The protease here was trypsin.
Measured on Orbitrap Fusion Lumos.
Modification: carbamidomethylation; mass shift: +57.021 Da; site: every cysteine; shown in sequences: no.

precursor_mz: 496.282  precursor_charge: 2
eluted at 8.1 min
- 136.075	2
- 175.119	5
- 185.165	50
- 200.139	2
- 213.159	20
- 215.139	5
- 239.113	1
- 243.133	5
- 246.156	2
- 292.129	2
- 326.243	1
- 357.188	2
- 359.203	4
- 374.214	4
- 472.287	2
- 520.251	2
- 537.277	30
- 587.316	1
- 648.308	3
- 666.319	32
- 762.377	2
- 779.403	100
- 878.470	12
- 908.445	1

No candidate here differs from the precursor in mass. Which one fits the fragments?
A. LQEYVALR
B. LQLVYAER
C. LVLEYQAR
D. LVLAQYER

Answer C: LVLEYQAR.

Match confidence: very high, 99%
Fragment ions: 175.119 = y1, 246.156 = y2, 374.214 = y3, 537.277 = y4, 666.319 = y5, 779.403 = y6, 878.470 = y7, 213.159 = b2, 326.243 = b3, 357.188 = y3-17, 520.251 = y4-17, 648.308 = y5-18, 762.377 = y6-17, 185.165 = a2, 215.139 = int LE-28, 243.133 = int LE, 292.129 = int YQ, 136.075 = imm Y